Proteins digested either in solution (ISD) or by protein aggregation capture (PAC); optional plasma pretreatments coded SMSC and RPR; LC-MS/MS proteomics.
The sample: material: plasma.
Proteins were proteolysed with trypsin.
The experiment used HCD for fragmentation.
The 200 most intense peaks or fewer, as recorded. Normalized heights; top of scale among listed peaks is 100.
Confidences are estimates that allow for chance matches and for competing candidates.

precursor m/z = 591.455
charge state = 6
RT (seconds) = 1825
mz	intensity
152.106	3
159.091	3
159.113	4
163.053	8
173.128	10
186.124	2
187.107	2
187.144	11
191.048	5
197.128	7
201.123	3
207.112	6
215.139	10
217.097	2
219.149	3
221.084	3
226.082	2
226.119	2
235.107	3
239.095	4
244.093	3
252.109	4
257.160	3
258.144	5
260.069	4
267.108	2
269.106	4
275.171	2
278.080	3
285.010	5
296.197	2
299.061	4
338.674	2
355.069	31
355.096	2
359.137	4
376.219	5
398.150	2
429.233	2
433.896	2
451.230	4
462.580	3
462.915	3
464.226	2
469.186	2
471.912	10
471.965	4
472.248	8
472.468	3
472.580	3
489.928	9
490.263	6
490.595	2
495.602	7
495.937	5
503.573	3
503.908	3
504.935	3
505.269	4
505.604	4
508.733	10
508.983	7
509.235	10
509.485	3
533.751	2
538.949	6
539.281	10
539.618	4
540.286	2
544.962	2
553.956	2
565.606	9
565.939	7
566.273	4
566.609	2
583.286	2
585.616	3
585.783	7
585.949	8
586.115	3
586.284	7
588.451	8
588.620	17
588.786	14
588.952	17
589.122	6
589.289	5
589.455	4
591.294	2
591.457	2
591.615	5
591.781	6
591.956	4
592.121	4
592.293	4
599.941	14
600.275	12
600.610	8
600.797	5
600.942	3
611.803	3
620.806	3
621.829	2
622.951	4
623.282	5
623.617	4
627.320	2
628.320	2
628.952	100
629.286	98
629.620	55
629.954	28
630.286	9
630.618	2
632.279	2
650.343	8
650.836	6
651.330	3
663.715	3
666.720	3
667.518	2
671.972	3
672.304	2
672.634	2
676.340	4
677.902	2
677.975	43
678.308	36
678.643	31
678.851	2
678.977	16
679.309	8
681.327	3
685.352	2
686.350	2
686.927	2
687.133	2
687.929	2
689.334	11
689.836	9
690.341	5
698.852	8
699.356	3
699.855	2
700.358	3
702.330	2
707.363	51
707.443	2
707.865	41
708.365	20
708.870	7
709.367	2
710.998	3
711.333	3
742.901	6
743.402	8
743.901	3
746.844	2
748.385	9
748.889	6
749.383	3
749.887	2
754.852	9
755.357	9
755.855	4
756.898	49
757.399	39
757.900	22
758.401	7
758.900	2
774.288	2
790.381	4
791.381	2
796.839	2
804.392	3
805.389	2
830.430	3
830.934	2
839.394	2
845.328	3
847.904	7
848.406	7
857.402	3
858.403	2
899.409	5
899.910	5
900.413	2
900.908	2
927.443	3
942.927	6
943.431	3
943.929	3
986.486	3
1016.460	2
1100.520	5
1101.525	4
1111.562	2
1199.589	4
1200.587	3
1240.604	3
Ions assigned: y16^3 (628.952) | y16^3 13C (629.286) | y16^3 13C2 (629.620) | b12^2 (707.363) | b13^2 (756.898) | y17^3 (677.975) | b12^2 13C (707.865) | b13^2 13C (757.399) | y17^3 13C (678.308) | y17^3 13C2 (678.643) | y16^3 13C3 (629.954) | b13^2 13C2 (757.900) | b12^2 13C2 (708.365) | prec-NH3^6 (588.620) | prec-NH3^6 13C2 (588.952) | y17^3 13C3 (678.977) | y15^3 (599.941) | prec-NH3^6 13C (588.786) | y15^3 13C (600.275) | a2 (187.144) | y11^2 (689.334) | int(TV-CO) (173.128) | y4 (539.281) | b2 (215.139) | b12^3 (471.912) | y12^2 (754.852) | y14^3 (565.606) | y11^2 13C (689.836) | b13-NH3^2 (748.385) | y12^2 13C (755.357) | b12^3 13C (472.248) | int(SC-CO) (163.053) | b11^2 (650.343) | prec-H2O^6 (588.451) | b12-NH3^2 (698.852) | y15^3 13C2 (600.610) | b13^2 13C3 (758.401) | y14^2 (847.904) | y14^2 13C (848.406) | y14^3 13C (565.939) | b2-H2O (197.128) | b12^2 13C3 (708.870) | prec-NH3^6 13C3 (589.122) | b13-NH3^2 13C (748.889) | y16^2 (942.927) | int(FS-CO) (207.112) | y3 (376.219) | y2-NH3 (258.144) | y15^2 (899.409) | y11^2 13C2 (690.341) | int(SC) (191.048) | y15^2 13C (899.910) | int(SV-CO) (159.113) | b13^3 13C (505.269) | int(MH) (269.106) | y12^2 13C2 (755.855) | int(HN) (252.109) | y6 (790.381) | int(HEAL) (451.230) | y5 (676.340) | int(SCS-H2O) (260.069) | b13^3 13C2 (505.604) | y14^3 13C2 (566.273) | int(SCS) (278.080) | y7 (927.443) | y16^2 13C (943.431) | imm. W (159.091) | b12-NH3^2 13C (699.356) | y13^2 (804.392) | y15^3 13C3 (600.942) | y10 (1240.604) | y18^3 (710.998) | int(FS) (235.107) | y10^2 (620.806) | b12^3 13C2 (472.580) | y2-H2O (257.160) | b12-NH3^2 13C3 (700.358) | b13^3 (504.935) | y18^3 13C (711.333) | int(TV) (201.123) | y16^2 13C2 (943.929) | y12^3 (503.573) | b14^2 (830.430) | y10-H2O^2 (611.803) | y12^3 13C (503.908) | y17^2 (1016.460) | y2 (275.171) | b3-H2O (296.197) | b4 (429.233) | y14-NH3^2 (839.394) | int(HE) (267.108) | y9 (1111.562) | int(MHEA) (469.186) | prec^6 (591.457) | y15^2 13C2 (900.413) | y7^2 (464.226) | int(SV) (187.107) | b14^2 13C (830.934) | y14^3 13C3 (566.609) | y15^2 13C3 (900.908) | y4 13C (540.286) | int(MHE) (398.150) | y5^2 (338.674) | b11^3 (433.896) | y5^3 (226.119) | b14^3 (553.956) | y6 13C (791.381) | b12-NH3^2 13C2 (699.855) | b10^2 (621.829) | int(FS-H2O) (217.097)
Suggested sequence: LTVDKSRWQQGNVFSCSVMHEALHNHYTQK
Conf.: 0.99
Chemical formula: C154H235N47O46S2
Theoretical neutral mass: 3542.6936 Da
Bonds covered: 20 of 29
Residues whose order the peaks leave open: L1-T2, V3-D4, K5-Q10, A22-L23, Q29-K30